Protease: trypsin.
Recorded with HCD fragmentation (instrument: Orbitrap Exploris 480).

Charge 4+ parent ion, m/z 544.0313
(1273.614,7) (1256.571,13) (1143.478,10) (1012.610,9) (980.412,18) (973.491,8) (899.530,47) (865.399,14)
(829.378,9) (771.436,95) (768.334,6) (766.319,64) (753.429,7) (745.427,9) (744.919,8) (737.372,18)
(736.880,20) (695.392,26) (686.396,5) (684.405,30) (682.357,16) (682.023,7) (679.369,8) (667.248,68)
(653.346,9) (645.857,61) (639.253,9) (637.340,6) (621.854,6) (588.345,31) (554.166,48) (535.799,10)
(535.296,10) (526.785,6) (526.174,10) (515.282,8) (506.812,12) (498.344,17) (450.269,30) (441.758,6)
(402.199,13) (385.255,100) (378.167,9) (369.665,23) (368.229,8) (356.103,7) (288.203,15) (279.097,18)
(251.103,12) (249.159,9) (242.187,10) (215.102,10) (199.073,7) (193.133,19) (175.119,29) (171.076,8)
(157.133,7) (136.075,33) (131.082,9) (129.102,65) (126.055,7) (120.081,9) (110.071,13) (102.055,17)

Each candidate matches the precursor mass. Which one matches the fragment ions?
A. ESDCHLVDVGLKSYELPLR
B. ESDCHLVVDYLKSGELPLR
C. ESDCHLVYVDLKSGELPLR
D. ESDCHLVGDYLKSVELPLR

Best fit: B

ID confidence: 0.99
Matched peaks:
mz,ion
175.119,y1
288.203,y2
385.255,y3
193.133,y3 2+
498.344,y4
684.405,y6
771.436,y7
899.530,y8
450.269,y8 2+
1012.610,y9
506.812,y9 2+
588.345,y10 2+
645.857,y11 2+
695.392,y12 2+
744.919,y13 2+
682.023,y18 3+
368.229,y3-NH3
753.429,y7-H2O
441.758,y8-NH3 2+
637.340,y11-NH3 2+
199.073,b2-H2O
554.166,b5-H2O
667.248,b6-H2O
766.319,b7-H2O
980.412,b9-H2O
1143.478,b10-H2O
1256.571,b11-H2O
829.378,b15-H2O 2+
102.055,a1
215.102,internal-VD
242.187,internal-LK
251.103,internal-DY-CO
279.097,internal-DY
356.103,internal-DCH
378.167,internal-VDY
402.199,internal-KSGE
110.071,immonium H
136.075,immonium Y
682.357,y18 3+ isotope
745.427,y13 2+ isotope